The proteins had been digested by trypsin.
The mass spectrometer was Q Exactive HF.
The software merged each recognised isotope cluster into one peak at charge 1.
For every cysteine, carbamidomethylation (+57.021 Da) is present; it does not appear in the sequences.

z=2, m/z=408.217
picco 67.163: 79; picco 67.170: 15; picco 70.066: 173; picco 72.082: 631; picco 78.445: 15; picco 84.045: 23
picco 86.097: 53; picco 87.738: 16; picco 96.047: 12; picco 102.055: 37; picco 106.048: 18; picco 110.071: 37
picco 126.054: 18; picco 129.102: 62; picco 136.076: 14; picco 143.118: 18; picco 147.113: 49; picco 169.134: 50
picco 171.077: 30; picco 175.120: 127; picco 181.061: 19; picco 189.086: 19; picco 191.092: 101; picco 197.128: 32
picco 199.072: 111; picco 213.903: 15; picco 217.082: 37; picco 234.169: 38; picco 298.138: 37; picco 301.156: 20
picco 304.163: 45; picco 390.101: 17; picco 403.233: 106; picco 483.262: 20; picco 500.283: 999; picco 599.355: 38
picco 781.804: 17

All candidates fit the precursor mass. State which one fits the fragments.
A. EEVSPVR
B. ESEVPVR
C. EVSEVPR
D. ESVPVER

D. Per candidate, the matched b and y ions number 1 for A, 3 for B, 2 for C and 6 for D.

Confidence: 99%
Labelled peaks: 70.066 [Imm-P] | 72.082 [Imm-V] | 84.045 [Imm-E-H2O] | 102.055 [a1] | 169.134 [VP-CO internal] | 175.120 [y1] | 189.086 [a2] | 197.128 [VP internal] | 199.072 [b2-H2O] | 217.082 [b2] | 298.138 [b3-H2O] | 304.163 [y2] | 403.233 [y3] | 483.262 [y4-NH3] | 500.283 [y4] | 599.355 [y5]